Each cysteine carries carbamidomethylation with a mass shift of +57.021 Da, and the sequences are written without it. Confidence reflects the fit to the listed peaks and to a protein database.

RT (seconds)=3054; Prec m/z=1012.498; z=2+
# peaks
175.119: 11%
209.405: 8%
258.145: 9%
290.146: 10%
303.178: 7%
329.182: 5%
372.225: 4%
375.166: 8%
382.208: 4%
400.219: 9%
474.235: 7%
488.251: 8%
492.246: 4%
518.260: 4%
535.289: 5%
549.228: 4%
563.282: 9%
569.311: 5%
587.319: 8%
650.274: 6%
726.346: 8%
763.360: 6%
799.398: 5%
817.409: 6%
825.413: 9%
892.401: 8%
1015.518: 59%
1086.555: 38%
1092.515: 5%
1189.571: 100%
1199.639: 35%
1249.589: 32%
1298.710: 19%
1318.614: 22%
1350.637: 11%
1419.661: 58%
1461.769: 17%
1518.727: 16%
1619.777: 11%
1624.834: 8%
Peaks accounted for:
y1	175.12
b3	258.15
y2	290.15
b5-H2O	488.25
y5	549.23
b6-H2O	587.32
y6	650.27
y7	763.36
b8-H2O	817.41
y8	892.40
y10	1092.52
y11	1189.57
y12	1318.61
y13	1419.66
y14	1518.73
y15	1619.78
Proposed peptide: LGSFTVTEPSIELTSGDDR
Assignment confidence: high
Modifications: none; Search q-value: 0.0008; Source protein: Photosystem II extrinsic protein U (psbU, Q55332); Residues: 107-125; Species: Synechocystis sp.; Termini: one end was not made by the enzyme

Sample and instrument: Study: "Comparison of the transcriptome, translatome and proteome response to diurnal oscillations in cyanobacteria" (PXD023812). Species sampled: Synechocystis sp. PCC 6803 substr. GT-I. Sample conditions: strain: PCC 6803 substrain GT-I; material: cells; medium: BG-11; setting: turbidostat photobioreactor, artificial day-night light regime, 7% CO2. The protease used was trypsin. Acquisition: HCD on Q Exactive HF.